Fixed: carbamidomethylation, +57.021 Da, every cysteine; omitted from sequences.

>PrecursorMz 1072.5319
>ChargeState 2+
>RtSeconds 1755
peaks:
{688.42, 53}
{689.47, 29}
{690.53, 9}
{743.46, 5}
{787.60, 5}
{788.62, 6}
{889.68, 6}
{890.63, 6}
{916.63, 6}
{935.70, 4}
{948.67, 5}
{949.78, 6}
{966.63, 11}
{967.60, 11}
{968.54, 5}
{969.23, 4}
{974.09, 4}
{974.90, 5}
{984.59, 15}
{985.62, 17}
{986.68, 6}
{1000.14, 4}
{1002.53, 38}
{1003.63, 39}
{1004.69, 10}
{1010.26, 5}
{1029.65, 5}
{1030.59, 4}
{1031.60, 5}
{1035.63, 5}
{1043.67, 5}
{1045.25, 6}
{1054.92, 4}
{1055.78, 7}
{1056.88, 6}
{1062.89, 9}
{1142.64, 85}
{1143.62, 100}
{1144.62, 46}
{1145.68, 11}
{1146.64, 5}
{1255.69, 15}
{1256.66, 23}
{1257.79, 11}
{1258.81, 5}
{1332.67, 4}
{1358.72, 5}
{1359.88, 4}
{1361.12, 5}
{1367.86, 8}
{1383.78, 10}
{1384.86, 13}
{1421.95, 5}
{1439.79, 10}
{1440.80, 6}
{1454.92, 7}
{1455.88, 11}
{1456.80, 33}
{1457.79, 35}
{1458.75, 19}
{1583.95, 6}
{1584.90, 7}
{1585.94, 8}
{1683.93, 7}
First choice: SSTSVVEAQLPEEVPEGMVR
Certainty: 0.99
PTMs: none; Elemental formula: C90H150N24O34S; Calculated mass: 2143.0467 Da; Bond coverage: 8 of 19; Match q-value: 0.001; From protein: Oxidoreductase_-_putative (LINF_360050900, A0A6L0Y2L2); Organism: Leishmania infantum; Neutral mass: 2143.049 Da; Order not shown by the fragments: S1-V6, P11-E12, P15-R20
Peak assignments:
m/z 688.42: y6
m/z 689.47: y6 13C
m/z 743.46: b8-H2O
m/z 787.60: y7
m/z 916.63: y8
m/z 984.59: b10-H2O
m/z 985.62: y18(2+) or b10-NH3
m/z 1002.53: b10
m/z 1142.64: y10
m/z 1255.69: y11
m/z 1383.78: y12
m/z 1439.79: b14-NH3
m/z 1440.80: b14-NH3 13C
m/z 1454.92: y13
m/z 1456.80: b14
m/z 1457.79: b14 13C
m/z 1583.95: y14

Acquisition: The sample originates from Leishmania infantum. Conditions of this sample: material: promastigote cells; genotype: parental Cas9 T7 (untagged control); treatment: anti-myc pull-down, no bait (control); extract: anti-myc immunoprecipitate, on-bead tryptic digest. Proteins were digested with trypsin. Instrument: LTQ Orbitrap Velos (fragmentation by CID). Fragment m/z values are accurate only to about 0.5.